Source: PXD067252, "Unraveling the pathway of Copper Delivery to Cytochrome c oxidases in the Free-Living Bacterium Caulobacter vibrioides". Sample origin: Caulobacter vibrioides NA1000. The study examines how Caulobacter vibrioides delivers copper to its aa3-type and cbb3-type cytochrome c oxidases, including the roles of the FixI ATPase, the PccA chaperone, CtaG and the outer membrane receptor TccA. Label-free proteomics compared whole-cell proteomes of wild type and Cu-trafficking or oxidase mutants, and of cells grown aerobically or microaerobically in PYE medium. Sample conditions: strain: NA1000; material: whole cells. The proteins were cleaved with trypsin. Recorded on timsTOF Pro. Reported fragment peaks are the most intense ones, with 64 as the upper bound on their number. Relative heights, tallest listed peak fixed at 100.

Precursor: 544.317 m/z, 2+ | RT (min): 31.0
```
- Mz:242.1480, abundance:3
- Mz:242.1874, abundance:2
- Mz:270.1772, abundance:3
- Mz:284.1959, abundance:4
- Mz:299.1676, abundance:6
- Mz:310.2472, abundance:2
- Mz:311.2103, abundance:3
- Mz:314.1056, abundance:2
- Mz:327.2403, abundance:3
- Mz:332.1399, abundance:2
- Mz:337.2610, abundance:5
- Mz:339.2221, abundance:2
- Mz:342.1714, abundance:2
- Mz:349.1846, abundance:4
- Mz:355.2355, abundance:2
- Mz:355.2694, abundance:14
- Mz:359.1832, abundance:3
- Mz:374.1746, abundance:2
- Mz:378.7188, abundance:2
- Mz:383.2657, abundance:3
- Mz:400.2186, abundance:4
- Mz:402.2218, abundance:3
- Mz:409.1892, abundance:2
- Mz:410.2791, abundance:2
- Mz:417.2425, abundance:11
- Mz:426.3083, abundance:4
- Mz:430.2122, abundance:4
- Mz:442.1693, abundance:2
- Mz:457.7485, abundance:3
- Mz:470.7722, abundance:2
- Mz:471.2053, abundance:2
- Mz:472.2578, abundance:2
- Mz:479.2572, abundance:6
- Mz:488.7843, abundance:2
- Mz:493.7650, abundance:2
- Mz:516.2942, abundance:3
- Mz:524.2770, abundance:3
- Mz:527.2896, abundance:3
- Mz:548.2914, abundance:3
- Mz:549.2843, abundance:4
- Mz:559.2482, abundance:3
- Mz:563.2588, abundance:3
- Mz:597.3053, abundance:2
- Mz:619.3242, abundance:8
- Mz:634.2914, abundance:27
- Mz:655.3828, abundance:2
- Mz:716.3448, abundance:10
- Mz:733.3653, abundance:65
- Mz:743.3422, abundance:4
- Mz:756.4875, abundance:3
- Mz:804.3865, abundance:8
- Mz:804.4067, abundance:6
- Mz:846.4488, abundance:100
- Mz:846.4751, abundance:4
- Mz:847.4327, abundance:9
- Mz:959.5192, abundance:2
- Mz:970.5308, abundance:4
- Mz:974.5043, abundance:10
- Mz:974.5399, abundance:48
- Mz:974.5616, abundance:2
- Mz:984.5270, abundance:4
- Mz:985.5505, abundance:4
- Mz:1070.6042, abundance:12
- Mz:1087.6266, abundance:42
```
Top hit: LKLNAMLER
P(correct): 0.99
PTMs: none; Formula: C47H86N14O13S; Explained intensity: 62%; Source protein: Ribonuclease D (CCNA_03717, A0A0H3CFR3); Protein's organism: Caulobacter vibrioides; Precursor neutral mass: 1086.619 Da; Order taken from the database: L7-R9
Matched peaks: {"417.2425": "y3", "548.2914": "y4", "619.3242": "y5", "733.3653": "y6", "846.4488": "y7", "974.5399": "y8", "242.1874": "b2", "355.2694": "b3", "400.2186": "y3-NH3", "716.3448": "y6-NH3", "479.2572": "y8-NH3++", "337.2610": "b3-H2O", "1087.6266": "precursor", "374.1746": "internal-MLE", "430.2122": "internal-LNAM"}